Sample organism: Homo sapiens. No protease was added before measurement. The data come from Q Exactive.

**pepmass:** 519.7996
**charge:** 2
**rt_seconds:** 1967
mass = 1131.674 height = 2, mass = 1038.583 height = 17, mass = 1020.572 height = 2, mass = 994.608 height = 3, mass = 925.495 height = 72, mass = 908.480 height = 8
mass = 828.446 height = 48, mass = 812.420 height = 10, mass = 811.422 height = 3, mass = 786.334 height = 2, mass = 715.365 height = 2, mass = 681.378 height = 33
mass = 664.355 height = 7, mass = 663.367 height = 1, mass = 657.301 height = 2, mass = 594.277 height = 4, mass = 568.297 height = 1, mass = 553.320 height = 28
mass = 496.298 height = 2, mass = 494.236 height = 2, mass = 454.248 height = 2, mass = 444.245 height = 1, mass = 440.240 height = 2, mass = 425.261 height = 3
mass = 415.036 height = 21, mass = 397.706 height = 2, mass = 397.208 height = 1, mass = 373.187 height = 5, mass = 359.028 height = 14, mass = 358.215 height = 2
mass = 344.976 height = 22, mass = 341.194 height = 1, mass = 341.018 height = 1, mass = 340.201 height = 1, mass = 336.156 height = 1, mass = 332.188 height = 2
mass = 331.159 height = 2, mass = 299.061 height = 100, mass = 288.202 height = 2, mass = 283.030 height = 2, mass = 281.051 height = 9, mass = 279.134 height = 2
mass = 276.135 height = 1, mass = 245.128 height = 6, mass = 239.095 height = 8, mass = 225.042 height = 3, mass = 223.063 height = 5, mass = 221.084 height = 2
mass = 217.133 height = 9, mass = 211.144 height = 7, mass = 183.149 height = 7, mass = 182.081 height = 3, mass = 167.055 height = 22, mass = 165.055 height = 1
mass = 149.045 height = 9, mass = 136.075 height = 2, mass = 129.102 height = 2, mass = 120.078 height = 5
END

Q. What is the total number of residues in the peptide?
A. 9 residues.

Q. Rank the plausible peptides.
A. LPFQGAHRL
Reliability: very high, 99%
Lower-ranked matches: n/a

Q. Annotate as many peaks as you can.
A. a2 (183.149), b2 (211.144), int. PF-CO (217.133), int. PF (245.128), int. FQ (276.135), y2 (288.202), b3-H2O (340.201), y6 2+ (341.194), b3 (358.215), int. PFQ (373.187), y3 (425.261), b8 2+ (454.248), y4 (496.298), y5 (553.320), y6-NH3 (664.355), y6 (681.378), y7-NH3 (811.422), y7 (828.446), y8-NH3 (908.480), y8 (925.495), precursor (1038.583)

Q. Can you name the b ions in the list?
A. b2, b3 and b8.

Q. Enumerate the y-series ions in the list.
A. y2, y3, y4, y5, y6, y7 and y8.

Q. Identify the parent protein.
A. Myelin-associated glycoprotein (MAG, P20916), residues 501 to 509.

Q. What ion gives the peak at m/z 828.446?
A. m/z 828.446 represents y7, namely the last 7 residues (FQGAHRL), charge 1+.